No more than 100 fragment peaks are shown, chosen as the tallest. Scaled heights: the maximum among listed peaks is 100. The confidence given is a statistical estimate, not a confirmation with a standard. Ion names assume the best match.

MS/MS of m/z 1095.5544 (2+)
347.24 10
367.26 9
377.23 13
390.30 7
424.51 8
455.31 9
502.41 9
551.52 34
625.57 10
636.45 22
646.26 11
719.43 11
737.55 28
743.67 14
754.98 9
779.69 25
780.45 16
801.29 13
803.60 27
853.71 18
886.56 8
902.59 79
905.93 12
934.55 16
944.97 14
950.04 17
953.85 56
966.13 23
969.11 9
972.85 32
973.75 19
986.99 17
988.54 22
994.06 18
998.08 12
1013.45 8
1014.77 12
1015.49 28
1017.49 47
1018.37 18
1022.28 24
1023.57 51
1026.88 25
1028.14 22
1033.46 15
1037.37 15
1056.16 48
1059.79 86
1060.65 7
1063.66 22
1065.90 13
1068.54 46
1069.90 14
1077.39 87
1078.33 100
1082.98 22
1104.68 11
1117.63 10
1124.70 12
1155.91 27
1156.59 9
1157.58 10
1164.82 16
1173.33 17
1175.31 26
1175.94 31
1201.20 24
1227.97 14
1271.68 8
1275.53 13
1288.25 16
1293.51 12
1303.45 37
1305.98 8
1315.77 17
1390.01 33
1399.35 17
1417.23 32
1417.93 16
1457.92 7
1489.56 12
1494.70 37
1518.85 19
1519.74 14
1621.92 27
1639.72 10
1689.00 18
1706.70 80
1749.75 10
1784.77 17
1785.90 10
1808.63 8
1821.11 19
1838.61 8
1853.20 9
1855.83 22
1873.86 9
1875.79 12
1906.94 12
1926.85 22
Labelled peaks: y5 = 551.52, y7 +SY = 801.29, y8 +T = 902.59, y9 +D = 1017.49, y10 +S = 1104.68, y11 +A = 1175.31, y12 +Q = 1303.45, y14 +TN = 1518.85, y16 +ST = 1706.70, y18 +TV = 1906.94, y18(2+) = 953.85, y20(2+) +LV = 1059.79, b10 = 1015.49, b16 = 1639.72, b18 +YA = 1873.86, y11-18 = 1157.58, b4-18 = 367.26, b11-18 = 1068.54, b12-17 = 1156.59, b13-17 = 1271.68, b17-18 = 1784.77, b18-18 = 1855.83, b19-18 = 1926.85, y9 isotope = 1018.37, y14 isotope = 1519.74, b17-18 isotope = 1785.90
Possible peptides: {"ALVTVSTTNQASDTSYYAAVK": "near certain, 99%"}
Modifications: none; Chemical formula: C95H152N24O35; Calculated mass: 2189.0852 Da; Bond coverage: 12 of 20; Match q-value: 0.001; Source protein: Peptidase A1 domain-containing protein (M408DRAFT_325851, A0A0C3BQS9); Observed mass: 2189.094 Da

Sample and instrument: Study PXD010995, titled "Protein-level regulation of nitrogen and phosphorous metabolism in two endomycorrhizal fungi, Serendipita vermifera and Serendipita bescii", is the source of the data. Source organism: Serendipita vermifera MAFF 305830. Sample conditions: method: 2D LC-MS/MS, LTQ Orbitrap. The protease here was trypsin. Fragment masses are of low resolution, good to about 0.5 m/z.